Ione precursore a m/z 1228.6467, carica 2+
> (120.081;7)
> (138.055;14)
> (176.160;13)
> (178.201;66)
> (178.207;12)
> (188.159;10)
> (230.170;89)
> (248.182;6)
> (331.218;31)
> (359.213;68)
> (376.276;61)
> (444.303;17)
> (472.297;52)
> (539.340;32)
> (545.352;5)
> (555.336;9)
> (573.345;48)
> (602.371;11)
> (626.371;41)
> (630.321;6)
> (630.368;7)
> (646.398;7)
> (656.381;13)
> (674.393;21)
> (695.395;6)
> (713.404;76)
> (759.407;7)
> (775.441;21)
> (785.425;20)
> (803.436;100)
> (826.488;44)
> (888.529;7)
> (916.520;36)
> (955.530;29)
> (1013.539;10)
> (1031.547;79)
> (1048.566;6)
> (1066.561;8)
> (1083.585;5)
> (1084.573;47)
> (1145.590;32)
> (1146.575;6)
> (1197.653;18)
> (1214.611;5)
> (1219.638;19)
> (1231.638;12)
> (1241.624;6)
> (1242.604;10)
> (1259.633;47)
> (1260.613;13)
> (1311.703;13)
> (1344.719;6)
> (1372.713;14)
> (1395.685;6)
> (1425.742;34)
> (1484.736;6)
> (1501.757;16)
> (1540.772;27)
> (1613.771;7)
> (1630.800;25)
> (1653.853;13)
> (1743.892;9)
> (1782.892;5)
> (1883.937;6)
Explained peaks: 230.170 intact tag, 331.218 a1, 359.213 b1, 376.276 y1, 444.303 a2, 472.297 b2, 539.340 y2, 545.352 a3, 555.336 b3-H2O, 573.345 b3, 626.371 y3, 646.398 a4, 656.381 b4-H2O, 674.393 b4, 695.395 y4-H2O, 713.404 y4, 775.441 a5, 785.425 b5-H2O, 803.436 b5, 826.488 y5, 888.529 a6, 916.520 b6, 955.530 y6, 1013.539 b7-H2O, 1031.547 b7, 1066.561 y7-H2O, 1084.573 y7, 1145.590 b8, 1197.653 y8, 1219.638 p-H2O²⁺, 1231.638 a9, 1241.624 b9-H2O, 1242.604 b9-NH3, 1259.633 b9, 1311.703 y9, 1344.719 a10, 1372.713 b10, 1425.742 y10, 1484.736 b11-NH3, 1501.757 b11, 1540.772 y11, 1613.771 b12-NH3, 1630.800 b12, 1653.853 y12, 1743.892 b13, 1782.892 y13, 1883.937 y14
Rank 1: (+229.16)-ELTTEIDNNIEQ(+0.98)ISSYK(+229.16)
Match confidence: 0.99
Other possibilities: none close
Modifications: a TMT 6/10/11-plex tag on the N-terminus, deamidation on Q12 and a TMT 6/10/11-plex tag on K17
Theoretical neutral mass: 2455.2736 Da
Mass error: +2.2 ppm
Intensity explained: 87%
Cleavages seen: 16 of 16
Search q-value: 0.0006
Organism: Homo sapiens
Observed mass: 2455.279 Da
Order taken from the database: none

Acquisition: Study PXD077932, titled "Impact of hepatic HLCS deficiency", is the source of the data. Taxon: Mus musculus. Conditions of this sample: run type: fraction series; material: liver; genotype: Hlcs floxed; time: 24 h fasted; tmt mix: eGFP-injected control and iCre-injected Hlcs liver knockout; fraction: 16. The peptides come from proteins digested with trypsin. Note that the data were acquired on Orbitrap Fusion Lumos with HCD fragmentation.